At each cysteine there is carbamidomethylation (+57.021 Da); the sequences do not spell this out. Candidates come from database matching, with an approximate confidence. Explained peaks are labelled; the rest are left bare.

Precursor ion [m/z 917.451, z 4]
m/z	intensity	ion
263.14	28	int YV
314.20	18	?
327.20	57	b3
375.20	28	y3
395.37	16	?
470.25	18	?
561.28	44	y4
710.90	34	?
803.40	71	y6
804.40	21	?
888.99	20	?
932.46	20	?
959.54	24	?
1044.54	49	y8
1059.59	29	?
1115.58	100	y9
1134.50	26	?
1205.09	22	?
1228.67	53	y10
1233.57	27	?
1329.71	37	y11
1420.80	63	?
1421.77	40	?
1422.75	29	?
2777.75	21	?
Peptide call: LVNLGCATGHPSYVM[+15.9949]SSSFANQTIAQIELWAER
How sure: 0.90
Molecular formula: C160H248N44O51S2; Matched intensity: 52%; Bond coverage: 8 of 32; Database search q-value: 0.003; From protein: Adenosylhomocysteinase (ahcY, Q1LS20); Species: Cupriavidus metallidurans

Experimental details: Derived from Cupriavidus metallidurans CH34. The sample: medium: Tris-buffered mineral salt medium with sodium gluconate. Cleavage enzyme: trypsin. MS2 spectra: HCD, acquired on Orbitrap Exploris 480.